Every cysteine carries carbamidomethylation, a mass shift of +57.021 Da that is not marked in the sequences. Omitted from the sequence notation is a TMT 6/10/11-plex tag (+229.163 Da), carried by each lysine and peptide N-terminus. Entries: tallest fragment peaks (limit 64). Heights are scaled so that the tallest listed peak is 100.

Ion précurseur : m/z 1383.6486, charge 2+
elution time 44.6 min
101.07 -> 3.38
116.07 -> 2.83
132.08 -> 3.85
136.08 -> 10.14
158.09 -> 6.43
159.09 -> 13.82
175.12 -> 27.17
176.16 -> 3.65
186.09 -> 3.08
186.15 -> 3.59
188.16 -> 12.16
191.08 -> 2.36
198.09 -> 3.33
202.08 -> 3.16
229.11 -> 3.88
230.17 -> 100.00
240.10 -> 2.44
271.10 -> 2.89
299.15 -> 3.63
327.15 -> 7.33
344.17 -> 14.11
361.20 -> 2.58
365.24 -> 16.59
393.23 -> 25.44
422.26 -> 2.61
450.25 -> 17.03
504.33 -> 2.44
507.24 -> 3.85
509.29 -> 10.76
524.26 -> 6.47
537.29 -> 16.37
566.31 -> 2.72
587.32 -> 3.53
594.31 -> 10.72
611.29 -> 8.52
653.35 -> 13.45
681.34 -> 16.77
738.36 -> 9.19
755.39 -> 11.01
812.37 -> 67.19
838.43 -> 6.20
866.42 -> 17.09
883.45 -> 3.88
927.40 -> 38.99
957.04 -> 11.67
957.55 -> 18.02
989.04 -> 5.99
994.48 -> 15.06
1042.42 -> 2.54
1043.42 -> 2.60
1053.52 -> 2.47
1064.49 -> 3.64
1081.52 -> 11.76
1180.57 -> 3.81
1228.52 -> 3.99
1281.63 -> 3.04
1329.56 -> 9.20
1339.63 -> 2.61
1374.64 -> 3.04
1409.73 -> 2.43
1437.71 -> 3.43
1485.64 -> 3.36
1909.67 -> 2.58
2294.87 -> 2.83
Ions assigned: 230.17 is intact tag | 812.37 is y6 | 927.40 is y7 | 175.12 is y1 | 393.23 is b1 | 866.42 is b7 | 450.25 is b2 | 681.34 is b5 | 365.24 is a1 | 537.29 is b3 | 994.48 is b8 | 344.17 is y2-NH3 | 159.09 is Imm-W | 653.35 is a5 | 1081.52 is b9 | 509.29 is a3 | 594.31 is b4 | 136.08 is Imm-Y | 1329.56 is y11 | 738.36 is b6 | 611.29 is y4 | 524.26 is y3 | 158.09 is y1-NH3 | 838.43 is a7 | 1228.52 is y10 | 507.24 is y3-NH3 | 1180.57 is b10 | 1064.49 is b9-NH3 | 1437.71 is b13 | 101.07 is Imm-Q | 1485.64 is y13 | 202.08 is int SN | 186.09 is int GQ | 1281.63 is b11 | 1374.64 is p-H2O^2 | 566.31 is a4 | 422.26 is a2 | 361.20 is y2 | 1042.42 is y8 | 1053.52 is a9 | 1409.73 is a13
Rank 1: YGSGSGQQSVTGVTSVDDSNSYWR (prob. 0.99)
Modified residues: only the fixed ones; Formula: C114[13C]4H177N32[15N]O44; Calculated monoisotopic mass: 2765.2732 Da; Intensity explained: 82%; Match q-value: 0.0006; Protein match: Stromal cell-derived factor 2 (Sdf2, Q9DCT5); Species: Mus musculus; Order taken from the database: G12-V13, S15-V16, S19-N20

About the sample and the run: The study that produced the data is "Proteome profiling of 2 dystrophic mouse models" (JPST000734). Species: Mus musculus. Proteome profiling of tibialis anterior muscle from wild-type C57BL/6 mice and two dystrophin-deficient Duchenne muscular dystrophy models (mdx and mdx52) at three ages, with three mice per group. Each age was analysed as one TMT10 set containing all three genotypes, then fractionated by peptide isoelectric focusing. Digestion: trypsin. How were the spectra acquired? On Q Exactive, using HCD.